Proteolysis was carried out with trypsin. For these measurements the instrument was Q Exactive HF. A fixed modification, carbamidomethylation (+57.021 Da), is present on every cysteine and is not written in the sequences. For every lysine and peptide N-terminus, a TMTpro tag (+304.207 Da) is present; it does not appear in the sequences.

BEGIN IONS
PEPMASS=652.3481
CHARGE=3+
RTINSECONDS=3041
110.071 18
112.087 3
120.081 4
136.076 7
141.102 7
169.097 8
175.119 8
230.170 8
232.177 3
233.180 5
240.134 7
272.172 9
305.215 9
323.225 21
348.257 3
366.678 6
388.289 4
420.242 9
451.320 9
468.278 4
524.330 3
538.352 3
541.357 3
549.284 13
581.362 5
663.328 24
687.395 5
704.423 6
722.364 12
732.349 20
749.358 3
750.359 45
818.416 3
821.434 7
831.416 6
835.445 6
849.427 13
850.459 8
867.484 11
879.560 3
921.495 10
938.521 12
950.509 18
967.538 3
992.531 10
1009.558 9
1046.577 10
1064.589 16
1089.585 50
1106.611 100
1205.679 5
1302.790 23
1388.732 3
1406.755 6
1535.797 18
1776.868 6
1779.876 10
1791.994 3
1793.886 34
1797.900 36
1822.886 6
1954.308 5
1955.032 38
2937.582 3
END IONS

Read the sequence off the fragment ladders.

Neutral mass 1954.022 Da (precursor m/z 652.3481, 3+).

y series, C-terminal end first, starting from the mass of water plus a proton (19.018):
y1 175.119: +156.101 = R
y2 272.172: +97.053 = P
y4 541.357: +269.185 = a mass that would fit L/I + R
y5 704.423: +163.066 = Y
y6 867.484: +163.061 = Y
y7 938.521: +71.037 = A
y8 1009.558: +71.037 = A
y9 1106.611: +97.053 = P
y10 1205.679: +99.068 = V
y12 1406.755: +201.076 = a mass that would fit N + S
y13 1535.797: +129.042 = E
End of the y ladder to MH+: 419.23 = D with the terminal +304.21

The b ladder begins at 1.007 (a proton) and is read from the N-terminus:
b1 420.242: +419.235 = D with the terminal +304.21
b2 549.284: +129.042 = E
b3 663.328: +114.044 = N
b4 750.359: +87.031 = S
b5 849.427: +99.068 = V

What the steps support is DENSVPAAYY[269.185]PR; they leave the rest open.

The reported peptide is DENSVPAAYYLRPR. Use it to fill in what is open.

LR weighs 269.185, for the gap of 269.185.
Total: 1954.023 Da calculated, 1954.022 Da from the precursor.

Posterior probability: 0.99
Ions assigned:
ion	m/z
y9	1106.611
y9-NH3	1089.585
b4	750.359
p	1955.032
b3	663.328
b4-H2O	732.349
y13	1535.797
b2	549.284
b5	849.427
a4	722.364
y7	938.521
y6	867.484
y8-NH3	992.531
y7-NH3	921.495
b1	420.242
y8	1009.558
y2	272.172
whole tag	305.215
y1	175.119
y6-NH3	850.459
int PA	169.097
a5	821.434
int PAA	240.134
int PA-CO	141.102
Imm-Y	136.076
y5	704.423
b5-H2O	831.416
y12	1406.755
y5-NH3	687.395
y10	1205.679
y4-NH3	524.330
Imm-R-NH3	112.087
y4	541.357
y12-H2O	1388.732